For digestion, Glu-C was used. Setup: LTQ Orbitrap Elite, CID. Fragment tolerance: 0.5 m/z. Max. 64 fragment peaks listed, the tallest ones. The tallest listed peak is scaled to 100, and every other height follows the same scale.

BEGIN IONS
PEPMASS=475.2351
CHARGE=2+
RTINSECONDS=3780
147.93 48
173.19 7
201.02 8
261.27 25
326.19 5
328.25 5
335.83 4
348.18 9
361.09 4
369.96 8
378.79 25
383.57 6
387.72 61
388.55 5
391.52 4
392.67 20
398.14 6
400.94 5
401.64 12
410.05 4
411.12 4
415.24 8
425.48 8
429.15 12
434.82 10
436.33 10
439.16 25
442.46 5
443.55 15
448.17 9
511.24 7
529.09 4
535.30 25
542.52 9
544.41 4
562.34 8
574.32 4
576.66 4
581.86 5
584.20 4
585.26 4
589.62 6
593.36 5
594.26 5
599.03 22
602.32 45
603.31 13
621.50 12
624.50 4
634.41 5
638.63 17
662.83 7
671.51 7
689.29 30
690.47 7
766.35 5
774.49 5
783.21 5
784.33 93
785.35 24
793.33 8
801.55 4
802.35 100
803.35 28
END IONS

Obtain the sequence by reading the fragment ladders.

The precursor appears at m/z 475.2351 with charge 2+; its neutral mass is 948.456 Da.

y series, reading in from the C-terminus, initial value water plus a proton (19.018):
y1 147.93: +128.91 = E
y3 348.18: +200.25 = a mass that would fit A + E, or L/I + S, or T + V
y4 511.24: +163.06 = Y
MH+ - last y ion: 438.22 = residues left unassigned

The b-ion series, read from the N-terminus, with a start of 1.007 (one proton):
b ion 326.19: +325.18 = residues left unassigned
b ion 439.16: +112.97 = L/I
b ion 602.32: +163.16 = Y
b ion 689.29: +86.97 = S
b ion 802.35: +113.06 = L/I
Remainder from the last b ion to MH+ minus water: 129.10 = E

Sequence with mass gaps: [325.18 Da]LYSLE. I and L are not distinguished.

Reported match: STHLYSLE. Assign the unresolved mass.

- STH: calculated 325.139, observed 325.18
Peptide mass: 948.455 Da (calculated).

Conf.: confident
Labelled peaks: y1 at 147.93, b3 at 326.19, y3 at 348.18, b7 2+ at 401.64, b4 at 439.16, y4 at 511.24, a5 at 574.32, b5-H2O at 584.20, b5 at 602.32, b5 isotope at 603.31, b6 at 689.29, b6 isotope at 690.47, b7-H2O at 784.33, b7-H2O isotope at 785.35, b7 at 802.35, b7 isotope at 803.35